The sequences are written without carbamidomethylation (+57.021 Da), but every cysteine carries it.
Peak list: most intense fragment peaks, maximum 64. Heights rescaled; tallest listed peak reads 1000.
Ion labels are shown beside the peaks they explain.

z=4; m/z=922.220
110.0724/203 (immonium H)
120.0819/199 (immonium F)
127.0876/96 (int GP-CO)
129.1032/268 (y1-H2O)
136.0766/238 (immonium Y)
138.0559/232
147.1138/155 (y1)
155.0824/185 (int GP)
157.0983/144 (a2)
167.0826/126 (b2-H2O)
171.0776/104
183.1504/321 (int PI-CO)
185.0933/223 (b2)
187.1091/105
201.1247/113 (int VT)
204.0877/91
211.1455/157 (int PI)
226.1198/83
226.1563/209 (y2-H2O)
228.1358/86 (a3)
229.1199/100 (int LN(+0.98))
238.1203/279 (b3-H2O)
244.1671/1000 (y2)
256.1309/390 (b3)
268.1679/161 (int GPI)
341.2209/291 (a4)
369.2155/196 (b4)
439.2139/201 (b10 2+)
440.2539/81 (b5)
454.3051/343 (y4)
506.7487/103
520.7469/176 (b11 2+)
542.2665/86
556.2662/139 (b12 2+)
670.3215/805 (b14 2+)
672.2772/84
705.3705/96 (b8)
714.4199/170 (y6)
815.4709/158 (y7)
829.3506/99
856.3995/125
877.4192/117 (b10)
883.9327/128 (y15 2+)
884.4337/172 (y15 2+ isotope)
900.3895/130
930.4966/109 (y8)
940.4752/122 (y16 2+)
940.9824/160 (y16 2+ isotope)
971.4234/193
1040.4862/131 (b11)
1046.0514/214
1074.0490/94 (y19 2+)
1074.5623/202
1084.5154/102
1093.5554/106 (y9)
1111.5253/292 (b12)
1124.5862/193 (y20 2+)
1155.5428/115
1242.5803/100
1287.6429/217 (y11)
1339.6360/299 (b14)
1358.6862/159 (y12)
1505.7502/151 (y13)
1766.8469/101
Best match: PSAIAAGHGDYALN(+0.98)VTGPILNFFAGHYDTPYPLPK
Chance of being right: 99%
PTMs: deamidation on N14
Calculated monoisotopic mass: 3684.8253 Da
Matched intensity: 81%
Bonds covered: 23 of 34
Protein's organism: Homo sapiens
Order not shown by the fragments: P1-S2, A6-H8, G9-D10, L13-N14, G17-I19, N21-F22, G25-H26, P30-Y31, P32-L33

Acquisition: Material from Homo sapiens was analysed. Conditions of this sample: material: cell-derived extracellular matrix. Cleaved with trypsin. MS2 fragmentation method: HCD.